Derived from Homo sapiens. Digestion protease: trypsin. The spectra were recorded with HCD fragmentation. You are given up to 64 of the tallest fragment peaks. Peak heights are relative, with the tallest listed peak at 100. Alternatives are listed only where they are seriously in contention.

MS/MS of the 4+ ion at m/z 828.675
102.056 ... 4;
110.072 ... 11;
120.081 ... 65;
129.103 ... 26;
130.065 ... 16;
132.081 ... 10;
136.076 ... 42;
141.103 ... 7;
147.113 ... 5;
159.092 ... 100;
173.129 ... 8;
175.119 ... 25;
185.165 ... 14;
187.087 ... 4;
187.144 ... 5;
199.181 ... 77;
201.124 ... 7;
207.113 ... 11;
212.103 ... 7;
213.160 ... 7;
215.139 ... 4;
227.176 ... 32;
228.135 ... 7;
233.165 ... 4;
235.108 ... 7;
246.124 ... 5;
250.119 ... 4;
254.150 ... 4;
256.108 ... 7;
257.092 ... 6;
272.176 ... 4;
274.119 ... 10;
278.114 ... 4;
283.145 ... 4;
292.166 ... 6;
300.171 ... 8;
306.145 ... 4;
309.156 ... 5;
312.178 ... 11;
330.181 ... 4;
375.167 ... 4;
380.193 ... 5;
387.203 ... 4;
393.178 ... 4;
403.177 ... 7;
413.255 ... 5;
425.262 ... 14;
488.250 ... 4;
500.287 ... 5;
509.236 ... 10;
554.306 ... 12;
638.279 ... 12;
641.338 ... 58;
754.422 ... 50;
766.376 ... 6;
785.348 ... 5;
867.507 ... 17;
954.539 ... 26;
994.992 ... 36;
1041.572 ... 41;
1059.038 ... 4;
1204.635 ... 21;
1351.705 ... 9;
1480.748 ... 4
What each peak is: y(1) = 175.119; y(2) = 312.178; y(3) = 425.262; y(4) = 554.306; y(5) = 641.338; y(6) = 754.422; y(7) = 867.507; y(8) = 954.539; y(9) = 1041.572; y(10) = 1204.635; y(11) = 1351.705; y(12) = 1480.748; y(17)^2 = 994.992; y(18)^2 = 1059.038; b(2) = 227.176; b(3) = 413.255; b(4) = 500.287; a(2) = 199.181; int. SL-28 = 173.129; int. TL-28 = 187.144; int. SL = 201.124; int. SF-28 = 207.113; int. PN = 212.103; int. TL = 215.139; int. LN = 228.135; int. SF = 235.108; int. WS-28 = 246.124; int. NY-28 = 250.119; int. WS-18 = 256.108; int. LW-28 = 272.176; int. WS = 274.119; int. NY = 278.114; int. YK = 292.166; int. LW = 300.171; int. FGT = 306.145; int. PPN = 309.156; int. EIH = 380.193; int. LWS = 387.203; int. SFGT = 393.178; int. PPNAE = 509.236; int. PPNAEE = 638.279; imm(E) = 102.056; imm(H) = 110.072; imm(F) = 120.081; imm(Y) = 136.076; imm(W) = 159.092
Match: ILWSFGTLNYKPPNAEEFYSSLISEIHR
Assignment confidence: 0.99
Theoretical neutral mass: 3310.6663 Da
Share of listed intensity explained: 86%
Cleavages seen: 17 of 27
Protein: FAST kinase domain-containing protein 5, mitochondrial (FASTKD5, Q7L8L6)
Order taken from the database: F5-Y10, P12-E16